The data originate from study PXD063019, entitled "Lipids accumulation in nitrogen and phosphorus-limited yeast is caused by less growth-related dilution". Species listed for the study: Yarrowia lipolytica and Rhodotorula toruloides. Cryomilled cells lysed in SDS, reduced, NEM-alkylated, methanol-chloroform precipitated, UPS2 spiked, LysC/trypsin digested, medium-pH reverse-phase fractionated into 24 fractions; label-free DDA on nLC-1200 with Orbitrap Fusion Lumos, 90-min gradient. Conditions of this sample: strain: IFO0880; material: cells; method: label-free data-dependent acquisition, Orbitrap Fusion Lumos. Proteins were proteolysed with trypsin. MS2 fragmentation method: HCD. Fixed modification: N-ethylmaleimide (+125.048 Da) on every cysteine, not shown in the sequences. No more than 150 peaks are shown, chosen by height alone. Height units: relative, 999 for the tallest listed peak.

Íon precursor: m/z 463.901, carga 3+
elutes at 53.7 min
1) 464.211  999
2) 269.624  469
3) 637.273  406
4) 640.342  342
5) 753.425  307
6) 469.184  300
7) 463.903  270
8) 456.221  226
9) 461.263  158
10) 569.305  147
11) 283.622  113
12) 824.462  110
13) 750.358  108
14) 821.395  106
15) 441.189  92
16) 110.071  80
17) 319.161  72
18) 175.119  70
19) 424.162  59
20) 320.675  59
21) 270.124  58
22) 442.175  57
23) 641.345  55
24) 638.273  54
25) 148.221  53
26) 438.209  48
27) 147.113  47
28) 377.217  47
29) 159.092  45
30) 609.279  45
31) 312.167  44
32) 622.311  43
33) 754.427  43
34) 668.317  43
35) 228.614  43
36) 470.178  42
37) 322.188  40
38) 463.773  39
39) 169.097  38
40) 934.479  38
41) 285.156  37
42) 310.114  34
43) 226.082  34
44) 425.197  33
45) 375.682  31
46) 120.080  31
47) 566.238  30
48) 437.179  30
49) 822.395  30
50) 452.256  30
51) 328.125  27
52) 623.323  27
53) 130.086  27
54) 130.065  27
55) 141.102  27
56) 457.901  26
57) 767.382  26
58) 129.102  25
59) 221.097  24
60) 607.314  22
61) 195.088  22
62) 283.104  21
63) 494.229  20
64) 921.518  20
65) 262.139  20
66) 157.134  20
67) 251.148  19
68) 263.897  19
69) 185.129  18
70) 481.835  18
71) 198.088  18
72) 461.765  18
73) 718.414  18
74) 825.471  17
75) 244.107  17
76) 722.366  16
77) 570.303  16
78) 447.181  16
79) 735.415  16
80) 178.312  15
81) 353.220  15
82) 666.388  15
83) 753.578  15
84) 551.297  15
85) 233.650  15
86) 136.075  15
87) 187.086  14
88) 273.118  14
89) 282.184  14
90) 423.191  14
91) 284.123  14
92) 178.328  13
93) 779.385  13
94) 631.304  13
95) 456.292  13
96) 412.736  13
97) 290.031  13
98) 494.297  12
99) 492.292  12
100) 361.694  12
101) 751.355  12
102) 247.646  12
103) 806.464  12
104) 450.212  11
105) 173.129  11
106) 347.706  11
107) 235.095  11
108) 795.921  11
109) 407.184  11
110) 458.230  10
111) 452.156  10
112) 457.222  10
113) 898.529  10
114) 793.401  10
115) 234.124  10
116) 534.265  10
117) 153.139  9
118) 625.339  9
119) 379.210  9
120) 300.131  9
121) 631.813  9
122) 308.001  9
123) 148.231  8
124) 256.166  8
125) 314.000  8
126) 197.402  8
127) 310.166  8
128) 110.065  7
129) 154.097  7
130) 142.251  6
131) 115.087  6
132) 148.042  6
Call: QD(-18.01)GWPALAIHGDK
Confidence: 0.85
PTMs: dehydration on D2; Formula: C63H92N18O18; Monoisotopic mass: 1388.6837 Da; Intensity explained: 58%; Bond coverage: 11 of 12; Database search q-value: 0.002; Observed mass: 1388.681 Da; Stretches of unproven order: Q1-D2
Assignments:
* 637.273 = b6
* 640.342 = y6
* 753.425 = y7
* 469.184 = b4
* 463.903 = prec^3
* 456.221 = y4
* 461.263 = y9^2
* 569.305 = y5
* 824.462 = y8
* 750.358 = b7
* 821.395 = b8
* 441.189 = a4
* 110.071 = H immonium
* 319.161 = y3
* 320.675 = y6^2
* 641.345 = y6 isotope
* 638.273 = b6 isotope
* 438.209 = y4-H2O
* 147.113 = y1
* 377.217 = y7^2
* 159.092 = W immonium
* 609.279 = a6
* 622.311 = y12-H2O^2
* 754.427 = y7 isotope
* 228.614 = y4^2
* 322.188 = internal AIH
* 169.097 = internal PA
* 934.479 = b9
* 285.156 = y5^2
* 310.114 = internal HGD
* 226.082 = b2
* 566.238 = b5
* 822.395 = b8 isotope
* 452.256 = y9-H2O^2
* 130.086 = y1-NH3
* 141.102 = internal PA-CO
* 457.901 = prec-H2O^3
* 129.102 = y1-H2O
* 195.088 = internal HG
* 283.104 = b3
* 921.518 = y9
* 262.139 = y2
* 157.134 = internal AL-CO
* 251.148 = internal IH
* 185.129 = internal AL
* 198.088 = a2
* 461.765 = y9^2 isotope
* 825.471 = y8 isotope
* 244.107 = internal GW
* 722.366 = a7
* 570.303 = y5 isotope
* 735.415 = y7-H2O
* 353.220 = internal PALA
* 551.297 = y5-H2O
* 412.736 = y8^2
* 751.355 = b7 isotope
* 458.230 = prec-NH3^3
* 452.156 = b4-NH3
* 457.222 = y4 isotope
* 793.401 = a8
* 379.210 = internal AIHG
* 256.166 = internal ALA